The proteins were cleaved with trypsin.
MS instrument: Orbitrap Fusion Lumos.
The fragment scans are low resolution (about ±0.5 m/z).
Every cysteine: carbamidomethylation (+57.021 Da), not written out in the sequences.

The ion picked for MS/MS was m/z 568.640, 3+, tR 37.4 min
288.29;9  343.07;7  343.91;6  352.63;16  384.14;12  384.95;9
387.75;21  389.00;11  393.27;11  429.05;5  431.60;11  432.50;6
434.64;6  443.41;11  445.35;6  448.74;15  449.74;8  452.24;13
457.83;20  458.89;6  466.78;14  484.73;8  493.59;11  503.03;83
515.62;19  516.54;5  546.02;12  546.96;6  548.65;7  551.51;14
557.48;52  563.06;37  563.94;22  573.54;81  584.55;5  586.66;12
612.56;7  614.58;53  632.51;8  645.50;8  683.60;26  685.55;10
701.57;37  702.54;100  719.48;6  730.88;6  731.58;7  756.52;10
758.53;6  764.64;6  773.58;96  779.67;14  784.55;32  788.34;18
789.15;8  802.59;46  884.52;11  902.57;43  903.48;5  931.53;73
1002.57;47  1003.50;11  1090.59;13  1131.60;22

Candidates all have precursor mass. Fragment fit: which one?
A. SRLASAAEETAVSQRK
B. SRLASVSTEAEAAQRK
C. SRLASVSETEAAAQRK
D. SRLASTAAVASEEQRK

SRLASVSTEAEAAQRK, candidate B.

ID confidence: 99%
Peaks accounted for:
431.60	y3
573.54	y5
702.54	y6
773.58	y7
902.57	y8
1090.59	y10
546.02	y10(2+)
730.88	y14(2+)
515.62	b5
614.58	b6
802.59	b8
931.53	b9
1002.57	b10
1131.60	b11
779.67	b15(2+)
685.55	y6-17
756.52	y7-17
683.60	b7-18
557.48	b11-18(2+)
701.57	b7 or b14(2+)
563.06	p-18(3+)
516.54	b5 isotope
903.48	y8 isotope
1003.50	b10 isotope